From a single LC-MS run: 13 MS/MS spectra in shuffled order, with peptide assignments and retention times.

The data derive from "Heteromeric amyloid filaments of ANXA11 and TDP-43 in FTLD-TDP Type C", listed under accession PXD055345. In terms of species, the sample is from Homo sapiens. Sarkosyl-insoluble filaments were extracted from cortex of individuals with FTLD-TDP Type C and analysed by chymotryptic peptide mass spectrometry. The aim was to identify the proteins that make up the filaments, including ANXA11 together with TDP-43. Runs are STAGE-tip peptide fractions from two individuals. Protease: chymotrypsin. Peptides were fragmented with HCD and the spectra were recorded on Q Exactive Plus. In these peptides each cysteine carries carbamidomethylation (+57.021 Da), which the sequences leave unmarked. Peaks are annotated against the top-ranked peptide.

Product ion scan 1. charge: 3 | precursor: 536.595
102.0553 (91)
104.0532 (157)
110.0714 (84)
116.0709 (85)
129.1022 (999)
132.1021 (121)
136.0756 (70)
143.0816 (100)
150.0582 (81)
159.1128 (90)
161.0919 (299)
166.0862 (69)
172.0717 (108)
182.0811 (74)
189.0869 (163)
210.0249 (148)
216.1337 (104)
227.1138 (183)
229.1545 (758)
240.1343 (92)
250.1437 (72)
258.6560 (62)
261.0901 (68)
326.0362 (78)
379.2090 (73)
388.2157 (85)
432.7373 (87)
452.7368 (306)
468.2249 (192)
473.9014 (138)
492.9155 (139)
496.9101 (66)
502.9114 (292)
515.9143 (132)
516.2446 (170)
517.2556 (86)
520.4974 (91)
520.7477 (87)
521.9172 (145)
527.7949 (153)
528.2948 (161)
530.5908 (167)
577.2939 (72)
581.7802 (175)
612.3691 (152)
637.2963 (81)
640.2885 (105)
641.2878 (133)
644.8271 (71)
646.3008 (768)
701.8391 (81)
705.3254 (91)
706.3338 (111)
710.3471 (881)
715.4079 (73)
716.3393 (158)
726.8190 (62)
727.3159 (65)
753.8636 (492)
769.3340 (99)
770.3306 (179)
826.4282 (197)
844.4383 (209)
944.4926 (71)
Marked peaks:
ion	m/z
E immonium	102.0553
M immonium	104.0532
y1	150.0582
a2	161.0919
b2	189.0869
y2-H2O	261.0901
y6-H2O(2+)	379.2090
y6(2+)	388.2157
y7(2+)	452.7368
y11(3+)	473.9014
y12(3+)	502.9114
y8(2+)	517.2556
parent-H2O(3+)	530.5908
y9(2+)	581.7802
y10-H2O(2+)	637.2963
y10(2+)	646.3008
y11-NH3(2+)	701.8391
y11(2+)	710.3471
y12(2+)	753.8636
Best candidate: TSKEEEERRIAEM
Chance of being right: 99%
Other contenders: none found
Elution time: 28.1 minutes

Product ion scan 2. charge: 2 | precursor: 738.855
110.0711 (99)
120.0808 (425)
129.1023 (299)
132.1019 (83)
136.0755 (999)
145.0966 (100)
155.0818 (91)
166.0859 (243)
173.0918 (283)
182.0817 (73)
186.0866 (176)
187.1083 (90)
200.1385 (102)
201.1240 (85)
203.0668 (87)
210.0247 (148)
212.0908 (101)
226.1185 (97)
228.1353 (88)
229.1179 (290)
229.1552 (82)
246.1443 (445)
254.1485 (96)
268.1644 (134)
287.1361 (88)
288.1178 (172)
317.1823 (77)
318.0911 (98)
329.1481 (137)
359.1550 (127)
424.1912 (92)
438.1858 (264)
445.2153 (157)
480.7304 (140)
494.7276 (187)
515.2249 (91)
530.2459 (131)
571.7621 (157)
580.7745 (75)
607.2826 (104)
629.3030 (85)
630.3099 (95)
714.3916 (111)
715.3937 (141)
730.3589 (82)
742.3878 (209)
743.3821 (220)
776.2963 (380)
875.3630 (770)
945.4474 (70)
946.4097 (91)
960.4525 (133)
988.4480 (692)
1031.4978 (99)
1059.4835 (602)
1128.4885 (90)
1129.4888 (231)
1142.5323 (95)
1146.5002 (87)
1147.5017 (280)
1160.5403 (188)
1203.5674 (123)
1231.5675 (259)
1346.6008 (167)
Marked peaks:
ion	m/z
y1	132.1019
AT-CO internal	145.0966
AT-H2O internal	155.0818
AT internal	173.0918
AN internal	186.0866
y2-H2O	228.1353
y2-NH3	229.1179
y2	246.1443
TAN internal	287.1361
y3	317.1823
b7(2+)	438.1858
b8(2+)	494.7276
b9(2+)	530.2459
b10-H2O(2+)	571.7621
b10(2+)	580.7745
b11-H2O(2+)	607.2826
b6	776.2963
b7	875.3630
a8	960.4525
b8	988.4480
b9	1059.4835
b10	1160.5403
a11	1203.5674
b11	1231.5675
Best candidate: SCRQEDVIATANL
Chance of being right: 99%
Other contenders: none found
Elution time: 62.7 minutes

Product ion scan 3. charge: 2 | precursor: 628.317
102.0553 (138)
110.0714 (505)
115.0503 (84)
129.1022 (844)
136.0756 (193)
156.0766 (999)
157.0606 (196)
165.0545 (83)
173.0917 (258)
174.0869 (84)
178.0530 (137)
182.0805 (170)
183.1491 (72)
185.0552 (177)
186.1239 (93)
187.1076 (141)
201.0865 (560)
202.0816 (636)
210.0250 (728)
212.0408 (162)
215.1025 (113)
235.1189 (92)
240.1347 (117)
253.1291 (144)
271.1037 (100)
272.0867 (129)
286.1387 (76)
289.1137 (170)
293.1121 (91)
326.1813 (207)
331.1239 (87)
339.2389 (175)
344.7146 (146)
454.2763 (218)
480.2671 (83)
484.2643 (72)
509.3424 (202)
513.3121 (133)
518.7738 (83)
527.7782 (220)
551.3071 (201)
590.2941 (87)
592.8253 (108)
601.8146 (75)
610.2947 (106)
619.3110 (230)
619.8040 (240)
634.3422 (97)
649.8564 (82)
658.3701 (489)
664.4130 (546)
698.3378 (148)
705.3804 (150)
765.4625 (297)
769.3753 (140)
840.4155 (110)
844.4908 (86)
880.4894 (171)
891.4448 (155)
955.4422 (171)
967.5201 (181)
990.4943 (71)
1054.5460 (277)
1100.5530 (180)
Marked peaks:
ion	m/z
H immonium	110.0714
y1	156.0766
a2	174.0869
b2-NH3	185.0552
KG internal	186.1239
b2	202.0816
b3-H2O	271.1037
b3-NH3	272.0867
b3	289.1137
y3	326.1813
PIK internal	339.2389
y4	454.2763
y9(2+)	484.2643
PIKGL internal	509.3424
y10-H2O(2+)	518.7738
y10(2+)	527.7782
parent-H2O(2+)	619.3110
parent-NH3(2+)	619.8040
y6	664.4130
y7	765.4625
y8	880.4894
y9	967.5201
y10	1054.5460
b11	1100.5530
Best candidate: SNSSDTPIKGLH
Chance of being right: 99%
Other contenders: none found
Elution time: 27.0 minutes

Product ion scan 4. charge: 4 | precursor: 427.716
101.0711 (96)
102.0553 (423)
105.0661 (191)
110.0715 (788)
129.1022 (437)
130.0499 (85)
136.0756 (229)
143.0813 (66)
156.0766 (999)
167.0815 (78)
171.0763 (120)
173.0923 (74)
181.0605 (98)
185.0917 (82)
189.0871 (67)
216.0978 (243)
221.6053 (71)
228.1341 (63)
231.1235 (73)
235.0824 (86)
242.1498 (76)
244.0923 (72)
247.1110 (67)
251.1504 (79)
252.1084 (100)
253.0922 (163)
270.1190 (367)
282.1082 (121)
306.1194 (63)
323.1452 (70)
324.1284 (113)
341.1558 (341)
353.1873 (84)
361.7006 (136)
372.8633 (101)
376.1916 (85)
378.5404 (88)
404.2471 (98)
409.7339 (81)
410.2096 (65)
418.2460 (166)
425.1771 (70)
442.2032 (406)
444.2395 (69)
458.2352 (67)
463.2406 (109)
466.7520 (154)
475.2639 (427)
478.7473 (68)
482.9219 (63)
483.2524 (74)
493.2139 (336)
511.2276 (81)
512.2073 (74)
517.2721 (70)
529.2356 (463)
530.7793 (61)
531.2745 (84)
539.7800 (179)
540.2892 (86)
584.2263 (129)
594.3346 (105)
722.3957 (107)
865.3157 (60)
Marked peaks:
ion	m/z
Q immonium	101.0711
E immonium	102.0553
H immonium	110.0715
y1	156.0766
TS-H2O internal	171.0763
TA internal	173.0923
TS internal	189.0871
b2	216.0978
y4(2+)	221.6053
LN internal	228.1341
LQ internal	242.1498
NE internal	244.0923
HL internal	251.1504
y2-H2O	252.1084
y2-NH3	253.0922
y2	270.1190
y3-H2O	323.1452
y3-NH3	324.1284
y3	341.1558
b6-NH3(2+)	353.1873
b6(2+)	361.7006
b7(2+)	418.2460
y4-NH3	425.1771
y4	442.2032
b4-H2O	463.2406
b8-NH3(2+)	466.7520
b8(2+)	475.2639
y5-H2O	511.2276
y5-NH3	512.2073
y5	529.2356
b9-H2O(2+)	530.7793
b9-NH3(2+)	531.2745
b9(2+)	539.7800
b5	594.3346
b6	722.3957
Best candidate: SQKHLQLNETSTANH
Chance of being right: 99%
Other contenders: none found
Elution time: 17.6 minutes

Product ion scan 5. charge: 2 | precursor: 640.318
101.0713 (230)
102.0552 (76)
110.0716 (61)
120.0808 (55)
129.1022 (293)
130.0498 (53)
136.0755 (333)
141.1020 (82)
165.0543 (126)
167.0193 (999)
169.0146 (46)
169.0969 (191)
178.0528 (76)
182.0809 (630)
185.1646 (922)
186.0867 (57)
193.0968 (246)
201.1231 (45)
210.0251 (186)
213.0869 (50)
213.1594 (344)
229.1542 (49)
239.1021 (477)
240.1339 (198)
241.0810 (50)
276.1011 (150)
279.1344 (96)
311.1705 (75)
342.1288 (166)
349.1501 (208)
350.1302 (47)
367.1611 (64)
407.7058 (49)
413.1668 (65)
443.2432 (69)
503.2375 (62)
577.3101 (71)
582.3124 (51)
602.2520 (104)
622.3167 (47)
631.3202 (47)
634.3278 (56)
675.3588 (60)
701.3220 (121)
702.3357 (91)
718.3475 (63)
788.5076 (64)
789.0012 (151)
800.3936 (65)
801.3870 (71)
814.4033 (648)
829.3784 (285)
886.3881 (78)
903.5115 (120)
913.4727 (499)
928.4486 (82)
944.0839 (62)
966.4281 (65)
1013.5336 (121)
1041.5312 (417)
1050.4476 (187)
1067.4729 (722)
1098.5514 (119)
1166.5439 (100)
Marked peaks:
ion	m/z
Q immonium	101.0713
Y immonium	136.0755
y1	182.0809
a2	185.1646
QG internal	186.0867
VT internal	201.1231
b2	213.1594
y2	239.1021
y3-H2O	349.1501
y3-NH3	350.1302
y3	367.1611
b7(2+)	407.7058
b7	814.4033
b8	913.4727
y8	966.4281
a9	1013.5336
b9	1041.5312
y9-NH3	1050.4476
y9	1067.4729
b10	1098.5514
y10	1166.5439
Best candidate: IVTNRDDVQGY
Chance of being right: 99%
Other contenders: none found
Elution time: 32.5 minutes

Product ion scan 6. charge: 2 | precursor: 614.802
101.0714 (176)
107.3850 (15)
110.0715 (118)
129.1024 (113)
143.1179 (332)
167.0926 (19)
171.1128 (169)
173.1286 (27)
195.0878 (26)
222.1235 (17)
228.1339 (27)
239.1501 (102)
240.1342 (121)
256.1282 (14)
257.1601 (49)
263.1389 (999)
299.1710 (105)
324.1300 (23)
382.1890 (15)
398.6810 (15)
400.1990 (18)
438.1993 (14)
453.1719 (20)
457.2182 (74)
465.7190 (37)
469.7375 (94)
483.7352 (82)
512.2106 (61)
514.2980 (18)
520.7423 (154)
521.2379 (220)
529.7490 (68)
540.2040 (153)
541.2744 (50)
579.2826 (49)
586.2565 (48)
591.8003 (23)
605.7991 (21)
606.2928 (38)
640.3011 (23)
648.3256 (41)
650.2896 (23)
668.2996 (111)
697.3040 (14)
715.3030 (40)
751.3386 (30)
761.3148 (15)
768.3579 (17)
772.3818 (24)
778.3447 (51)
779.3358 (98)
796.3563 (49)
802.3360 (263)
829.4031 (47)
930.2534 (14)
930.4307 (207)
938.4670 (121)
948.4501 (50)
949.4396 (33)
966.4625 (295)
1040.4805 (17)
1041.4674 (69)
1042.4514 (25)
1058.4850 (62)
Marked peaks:
ion	m/z
Q immonium	101.0714
H immonium	110.0715
a2	143.1179
GH-CO internal	167.0926
b2	171.1128
GH internal	195.0878
VQ internal	228.1339
QK internal	257.1601
y2	263.1389
b3	299.1710
EGH internal	324.1300
y3-H2O	382.1890
y3	400.1990
EEGH internal	453.1719
y4	457.2182
y8(2+)	465.7190
b9(2+)	483.7352
b5	514.2980
y9-H2O(2+)	520.7423
y9-NH3(2+)	521.2379
y9(2+)	529.7490
y10(2+)	579.2826
y5	586.2565
parent-H2O(2+)	605.7991
parent-NH3(2+)	606.2928
y6	715.3030
b7	772.3818
y7	802.3360
b8	829.4031
y8	930.4307
a9	938.4670
b9-H2O	948.4501
b9-NH3	949.4396
b9	966.4625
y9-H2O	1040.4805
y9-NH3	1041.4674
y9	1058.4850
Best candidate: AVQKSEEGHPF
Chance of being right: 98%
Other contenders: none found
Elution time: 20.5 minutes

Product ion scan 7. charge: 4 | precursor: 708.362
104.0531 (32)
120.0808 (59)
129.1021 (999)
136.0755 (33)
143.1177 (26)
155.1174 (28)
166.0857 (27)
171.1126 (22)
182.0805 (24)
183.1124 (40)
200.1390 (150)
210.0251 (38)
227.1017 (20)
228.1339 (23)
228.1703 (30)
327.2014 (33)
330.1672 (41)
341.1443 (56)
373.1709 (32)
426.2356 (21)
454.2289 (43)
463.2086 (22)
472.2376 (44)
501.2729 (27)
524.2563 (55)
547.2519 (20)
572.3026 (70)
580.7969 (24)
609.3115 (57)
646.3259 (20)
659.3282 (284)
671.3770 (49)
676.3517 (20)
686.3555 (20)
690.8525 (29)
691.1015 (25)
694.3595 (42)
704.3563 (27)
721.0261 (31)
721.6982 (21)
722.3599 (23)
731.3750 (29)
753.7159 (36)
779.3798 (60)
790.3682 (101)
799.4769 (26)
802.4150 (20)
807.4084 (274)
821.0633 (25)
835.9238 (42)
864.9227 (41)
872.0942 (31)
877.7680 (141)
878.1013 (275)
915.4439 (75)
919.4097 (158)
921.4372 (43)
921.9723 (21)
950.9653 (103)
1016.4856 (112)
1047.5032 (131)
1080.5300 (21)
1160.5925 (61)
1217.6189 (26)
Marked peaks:
ion	m/z
M immonium	104.0531
b3-H2O(2+)	120.0808
GL-CO internal	143.1177
GL internal	171.1126
b2-NH3	183.1124
b2	200.1390
PE internal	227.1017
NI internal	228.1339
VK internal	228.1703
y5(2+)	330.1672
PEN internal	341.1443
GLSD internal	373.1709
PENI internal	454.2289
y3	463.2086
b10(2+)	501.2729
y8(2+)	524.2563
b6	572.3026
y9(2+)	580.7969
b12(2+)	609.3115
y5	659.3282
b7	671.3770
y11(2+)	694.3595
b14(2+)	722.3599
y19(3+)	753.7159
b15(2+)	779.3798
y6	790.3682
y13(2+)	807.4084
y21(3+)	821.0633
b16(2+)	835.9238
y14(2+)	864.9227
y23(3+)	877.7680
y23(3+) M+1	878.1013
y15(2+)	915.4439
y7	919.4097
y16(2+)	950.9653
y17(2+)	1016.4856
y8	1047.5032
y18(2+)	1080.5300
y9	1160.5925
b12	1217.6189
Best candidate: AKGLSDVKMATDPENIIKEMPVCRQ
Chance of being right: 99%
Other contenders: none found
Elution time: 89.1 minutes

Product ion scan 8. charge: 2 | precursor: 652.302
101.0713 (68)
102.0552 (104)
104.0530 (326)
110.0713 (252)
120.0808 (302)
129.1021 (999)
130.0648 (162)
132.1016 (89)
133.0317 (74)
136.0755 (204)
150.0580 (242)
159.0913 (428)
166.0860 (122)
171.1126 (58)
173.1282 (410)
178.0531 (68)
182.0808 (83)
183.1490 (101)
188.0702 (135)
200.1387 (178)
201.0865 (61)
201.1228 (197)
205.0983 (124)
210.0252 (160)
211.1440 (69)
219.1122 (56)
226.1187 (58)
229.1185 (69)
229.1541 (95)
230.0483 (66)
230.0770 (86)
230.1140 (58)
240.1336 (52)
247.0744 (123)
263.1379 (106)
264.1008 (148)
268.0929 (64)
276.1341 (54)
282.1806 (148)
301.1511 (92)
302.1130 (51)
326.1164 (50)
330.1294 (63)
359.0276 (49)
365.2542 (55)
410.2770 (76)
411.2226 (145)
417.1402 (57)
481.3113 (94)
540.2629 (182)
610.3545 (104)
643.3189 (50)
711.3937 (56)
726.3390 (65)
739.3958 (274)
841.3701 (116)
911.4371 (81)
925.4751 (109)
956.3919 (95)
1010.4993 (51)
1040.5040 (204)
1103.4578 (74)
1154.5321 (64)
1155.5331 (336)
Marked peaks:
ion	m/z
E immonium	102.0552
M immonium	104.0530
y1	150.0580
W immonium	159.0913
b2	200.1387
y2-NH3	247.0744
y2	264.1008
APL internal	282.1806
AEE internal	330.1294
b4	410.2770
PLAE internal	411.2226
b5	481.3113
PLAEE internal	540.2629
b6	610.3545
PLAEEW internal	726.3390
b7	739.3958
b8	925.4751
b9	1040.5040
Best candidate: KAPLAEEWDNM
Chance of being right: 99%
Other contenders: none found
Elution time: 76.5 minutes

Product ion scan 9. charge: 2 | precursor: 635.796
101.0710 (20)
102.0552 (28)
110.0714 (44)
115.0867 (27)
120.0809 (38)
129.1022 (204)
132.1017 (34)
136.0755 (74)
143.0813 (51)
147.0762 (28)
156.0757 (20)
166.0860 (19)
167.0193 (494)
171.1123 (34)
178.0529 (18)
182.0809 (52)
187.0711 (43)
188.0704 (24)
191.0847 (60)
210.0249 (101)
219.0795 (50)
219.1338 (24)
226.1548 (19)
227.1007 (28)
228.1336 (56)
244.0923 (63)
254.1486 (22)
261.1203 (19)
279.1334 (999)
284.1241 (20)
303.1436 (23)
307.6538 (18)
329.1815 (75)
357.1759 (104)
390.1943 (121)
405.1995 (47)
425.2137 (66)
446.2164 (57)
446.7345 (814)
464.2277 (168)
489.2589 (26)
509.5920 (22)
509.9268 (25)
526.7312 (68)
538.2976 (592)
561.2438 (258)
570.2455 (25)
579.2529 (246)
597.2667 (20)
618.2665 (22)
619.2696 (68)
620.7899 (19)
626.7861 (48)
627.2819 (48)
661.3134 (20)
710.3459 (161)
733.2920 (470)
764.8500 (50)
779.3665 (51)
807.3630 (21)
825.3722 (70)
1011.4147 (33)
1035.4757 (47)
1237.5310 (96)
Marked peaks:
ion	m/z
y1	132.1017
Y immonium	136.0755
a2	191.0847
b2	219.0795
y2	219.1338
b4	446.2164
b9(2+)	526.7312
y4	538.2976
b5	561.2438
b10(2+)	570.2455
b6	618.2665
parent-H2O(2+)	626.7861
parent-NH3(2+)	627.2819
y6	710.3459
b7	733.2920
y7-H2O	807.3630
y7	825.3722
y9-NH3	1035.4757
Best candidate: SMARN[+0.9840]GDYRSL
Chance of being right: 99%
Other contenders: none found
Elution time: 31.1 minutes

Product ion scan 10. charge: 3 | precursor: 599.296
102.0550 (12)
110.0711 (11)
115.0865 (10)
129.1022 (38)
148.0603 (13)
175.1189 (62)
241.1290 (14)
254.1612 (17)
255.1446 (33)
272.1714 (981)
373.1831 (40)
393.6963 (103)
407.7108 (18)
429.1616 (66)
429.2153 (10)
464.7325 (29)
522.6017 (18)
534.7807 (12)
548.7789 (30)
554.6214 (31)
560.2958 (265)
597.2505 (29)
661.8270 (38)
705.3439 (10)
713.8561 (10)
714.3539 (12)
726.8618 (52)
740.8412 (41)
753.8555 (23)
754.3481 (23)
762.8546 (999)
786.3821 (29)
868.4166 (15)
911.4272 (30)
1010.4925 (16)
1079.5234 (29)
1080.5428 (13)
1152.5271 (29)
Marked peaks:
ion	m/z
E immonium	102.0550
y1	175.1189
b2-NH3	241.1290
y2-H2O	254.1612
y2-NH3	255.1446
y2	272.1714
b3	373.1831
b7(2+)	393.6963
PESD internal	429.1616
b8(2+)	429.2153
b9(2+)	464.7325
b11(2+)	548.7789
PAPESD internal	597.2505
b13(2+)	661.8270
b14(2+)	705.3439
b15-H2O(2+)	753.8555
b15(2+)	762.8546
b7	786.3821
y8	868.4166
b9-NH3	911.4272
y10	1010.4925
b11-NH3	1079.5234
Best candidate: TRDARADAAPAPESDPR
Chance of being right: 99%
Other contenders: none found
Elution time: 15.0 minutes

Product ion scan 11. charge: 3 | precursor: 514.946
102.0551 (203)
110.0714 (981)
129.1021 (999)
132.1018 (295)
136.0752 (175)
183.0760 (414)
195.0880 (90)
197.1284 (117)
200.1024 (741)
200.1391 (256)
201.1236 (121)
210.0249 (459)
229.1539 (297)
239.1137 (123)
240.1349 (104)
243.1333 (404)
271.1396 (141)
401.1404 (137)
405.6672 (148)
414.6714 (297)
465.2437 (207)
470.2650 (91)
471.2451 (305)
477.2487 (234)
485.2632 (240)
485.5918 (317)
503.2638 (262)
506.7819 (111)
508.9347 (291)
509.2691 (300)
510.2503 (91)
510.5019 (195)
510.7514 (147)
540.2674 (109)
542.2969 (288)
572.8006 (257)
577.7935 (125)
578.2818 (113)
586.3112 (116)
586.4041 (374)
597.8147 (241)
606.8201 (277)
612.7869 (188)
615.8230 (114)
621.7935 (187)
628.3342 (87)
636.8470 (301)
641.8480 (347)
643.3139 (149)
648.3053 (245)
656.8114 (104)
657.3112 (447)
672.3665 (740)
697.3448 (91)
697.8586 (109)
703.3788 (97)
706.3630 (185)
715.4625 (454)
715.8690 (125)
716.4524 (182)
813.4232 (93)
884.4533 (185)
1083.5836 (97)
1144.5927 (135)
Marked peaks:
ion	m/z
E immonium	102.0551
y1	132.1018
b2-NH3	183.0760
b2	200.1024
y2-H2O	243.1333
b3	271.1396
parent-NH3(3+)	509.2691
y10(2+)	572.8006
b11(2+)	577.7935
y11-NH3(2+)	628.3342
y11(2+)	636.8470
b12(2+)	641.8480
y12(2+)	672.3665
b13-NH3(2+)	697.8586
b13(2+)	706.3630
y10	1144.5927
Best candidate: AQAKAQAEREAKEL
Chance of being right: 99%
Other contenders: none found
Elution time: 19.6 minutes

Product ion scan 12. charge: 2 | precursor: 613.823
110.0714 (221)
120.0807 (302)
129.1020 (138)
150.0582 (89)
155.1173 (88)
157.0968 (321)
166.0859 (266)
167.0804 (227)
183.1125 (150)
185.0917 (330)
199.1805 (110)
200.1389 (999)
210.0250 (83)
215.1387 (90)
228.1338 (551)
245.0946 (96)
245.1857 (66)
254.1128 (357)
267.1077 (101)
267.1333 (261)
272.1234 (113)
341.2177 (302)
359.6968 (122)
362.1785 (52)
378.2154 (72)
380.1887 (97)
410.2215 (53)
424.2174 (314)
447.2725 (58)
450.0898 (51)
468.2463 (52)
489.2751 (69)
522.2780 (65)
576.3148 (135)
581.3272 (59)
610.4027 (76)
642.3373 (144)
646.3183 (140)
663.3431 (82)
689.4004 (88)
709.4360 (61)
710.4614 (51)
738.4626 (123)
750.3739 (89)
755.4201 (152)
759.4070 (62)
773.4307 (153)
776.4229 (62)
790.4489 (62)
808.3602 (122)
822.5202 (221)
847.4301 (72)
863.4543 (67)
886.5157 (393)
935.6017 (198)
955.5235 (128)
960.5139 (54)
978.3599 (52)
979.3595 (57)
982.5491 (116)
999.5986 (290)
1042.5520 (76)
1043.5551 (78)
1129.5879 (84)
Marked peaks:
ion	m/z
H immonium	110.0714
F immonium	120.0807
a2	157.0968
y1	166.0859
b2-H2O	167.0804
b2	185.0917
b3-H2O	254.1128
y2	267.1333
b3	272.1234
b7(2+)	359.6968
b8(2+)	424.2174
PVLH internal	447.2725
b5	468.2463
b10-H2O(2+)	522.2780
PVLHE internal	576.3148
b6	581.3272
y5	646.3183
PVLHEL internal	689.4004
y6	759.4070
b8	847.4301
y8	955.5235
b9	960.5139
y9	1042.5520
b10-H2O	1043.5551
y10	1129.5879
Best candidate: PSSPVLHELTF
Chance of being right: 99%
Other contenders: none found
Elution time: 90.6 minutes

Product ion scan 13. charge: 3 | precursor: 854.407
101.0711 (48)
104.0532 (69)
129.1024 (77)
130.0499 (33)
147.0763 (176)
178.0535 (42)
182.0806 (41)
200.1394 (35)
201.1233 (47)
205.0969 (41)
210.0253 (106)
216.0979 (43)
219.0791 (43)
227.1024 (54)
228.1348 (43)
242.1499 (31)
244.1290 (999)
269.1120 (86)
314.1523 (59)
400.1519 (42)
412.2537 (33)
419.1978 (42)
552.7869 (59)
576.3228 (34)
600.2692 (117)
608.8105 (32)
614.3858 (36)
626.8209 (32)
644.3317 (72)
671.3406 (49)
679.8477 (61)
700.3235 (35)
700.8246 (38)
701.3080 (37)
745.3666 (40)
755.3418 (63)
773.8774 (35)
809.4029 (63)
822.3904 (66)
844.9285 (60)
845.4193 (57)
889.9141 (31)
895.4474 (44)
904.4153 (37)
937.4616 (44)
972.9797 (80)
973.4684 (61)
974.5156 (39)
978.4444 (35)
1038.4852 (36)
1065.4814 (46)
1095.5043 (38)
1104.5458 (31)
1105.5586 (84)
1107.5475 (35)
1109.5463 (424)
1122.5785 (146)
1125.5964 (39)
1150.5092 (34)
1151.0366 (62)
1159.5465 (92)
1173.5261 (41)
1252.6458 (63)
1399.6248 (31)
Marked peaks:
ion	m/z
Q immonium	101.0711
M immonium	104.0532
y1-NH3	130.0499
y1	147.0763
VQ-CO internal	200.1394
y2-NH3	227.1024
VQ internal	228.1348
y2	244.1290
b5	576.3228
b11(2+)	608.8105
b12(2+)	644.3317
b13-NH3(2+)	671.3406
b13(2+)	679.8477
b14(2+)	745.3666
b15(2+)	773.8774
b16(2+)	809.4029
b17(2+)	844.9285
b19(2+)	937.4616
b20(2+)	972.9797
b9	974.5156
b21(2+)	1038.4852
b22(2+)	1095.5043
b23-NH3(2+)	1151.0366
b23(2+)	1159.5465
Best candidate: KNPHVQQAAQNAAMGAAQGAMNQPQ
Chance of being right: 99%
Other contenders: none found
Elution time: 51.5 minutes